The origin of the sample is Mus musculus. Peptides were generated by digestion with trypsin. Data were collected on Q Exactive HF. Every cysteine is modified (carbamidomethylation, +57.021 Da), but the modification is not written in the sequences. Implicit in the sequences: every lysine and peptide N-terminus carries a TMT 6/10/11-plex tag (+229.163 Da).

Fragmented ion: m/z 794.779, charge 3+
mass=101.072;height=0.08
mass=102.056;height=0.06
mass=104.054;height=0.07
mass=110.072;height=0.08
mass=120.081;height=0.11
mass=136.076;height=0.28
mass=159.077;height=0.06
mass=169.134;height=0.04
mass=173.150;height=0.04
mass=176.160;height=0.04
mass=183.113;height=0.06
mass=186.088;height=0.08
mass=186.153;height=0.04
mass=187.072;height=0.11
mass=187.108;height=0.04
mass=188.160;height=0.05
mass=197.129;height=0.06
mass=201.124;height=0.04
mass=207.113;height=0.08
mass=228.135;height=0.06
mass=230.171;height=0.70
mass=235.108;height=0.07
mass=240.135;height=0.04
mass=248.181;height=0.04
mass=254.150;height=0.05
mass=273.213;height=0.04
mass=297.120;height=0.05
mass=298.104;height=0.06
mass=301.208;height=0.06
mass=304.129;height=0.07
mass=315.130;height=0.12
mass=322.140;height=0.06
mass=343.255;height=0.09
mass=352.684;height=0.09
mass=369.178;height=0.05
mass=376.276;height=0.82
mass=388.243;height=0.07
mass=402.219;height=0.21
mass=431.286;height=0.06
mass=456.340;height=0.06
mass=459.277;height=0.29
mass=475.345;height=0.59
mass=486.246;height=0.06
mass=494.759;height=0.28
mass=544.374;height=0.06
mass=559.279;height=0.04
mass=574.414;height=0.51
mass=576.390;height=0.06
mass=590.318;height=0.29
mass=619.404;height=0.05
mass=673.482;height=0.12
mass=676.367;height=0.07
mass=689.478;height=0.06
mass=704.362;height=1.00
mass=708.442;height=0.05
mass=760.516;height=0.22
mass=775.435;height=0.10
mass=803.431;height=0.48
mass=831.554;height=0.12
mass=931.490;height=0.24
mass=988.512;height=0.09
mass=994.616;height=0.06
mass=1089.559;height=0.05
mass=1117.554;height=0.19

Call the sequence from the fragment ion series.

Converting the precursor at m/z 794.779 (3+) to neutral mass gives 2381.315 Da.

y series (read from the C-terminus; start 19.018, water plus a proton):
y1 376.276: +357.258 = K(+229.16)
y2 475.345: +99.069 = V
y3 574.414: +99.069 = V
y4 673.482: +99.068 = V
y5 760.516: +87.034 = S
y6 831.554: +71.038 = A
y7 994.616: +163.062 = Y
MH+ minus the last y ion: 1387.71 = an open gap

Stepping through the b ions from the N-terminus, beginning from a proton (1.007):
b1 301.208: +300.201 = A with the terminal +229.16
b2 388.243: +87.035 = S
b3 459.277: +71.034 = A
b4 590.318: +131.041 = M
b5 704.362: +114.044 = N
b6 803.431: +99.069 = V
b7 931.490: +128.059 = Q
b8 988.512: +57.022 = G
b9 1117.554: +129.042 = E

Given the precursor mass, the b ion at 1117.554 and the y ion at 994.616 break bonds that are 271.16 apart: an open gap

Putting the steps together: ASAMNVQGE[271.16]YASVVVK. This is not a full sequence.

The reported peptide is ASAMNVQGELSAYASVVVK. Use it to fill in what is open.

271.16 = LSA (calculated 271.153)
The whole peptide comes to 2381.303 Da, against 2381.315 measured.

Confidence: very strong
Assigned peaks: 376.276: y1, 475.345: y2, 574.414: y3, 673.482: y4, 760.516: y5, 831.554: y6, 994.616: y7, 301.208: b1, 388.243: b2, 459.277: b3, 590.318: b4, 704.362: b5, 803.431: b6, 931.490: b7, 988.512: b8, 1117.554: b9, 273.213: a1, 431.286: a3, 676.367: a5, 775.435: a6, 1089.559: a9, 159.077: int(SA), 183.113: int(LS-H2O), 186.088: int(QG), 187.072: int(GE), 187.108: int(SV), 201.124: int(LS), 207.113: int(AY-CO), 228.135: int(VQ), 235.108: int(AY), 297.120: int(QGE-H2O), 304.129: int(SAY-H2O), 315.130: int(QGE), 322.140: int(SAY), 101.072: immonium Q, 102.056: immonium E, 104.054: immonium M, 136.076: immonium Y, 230.171: cleaved tag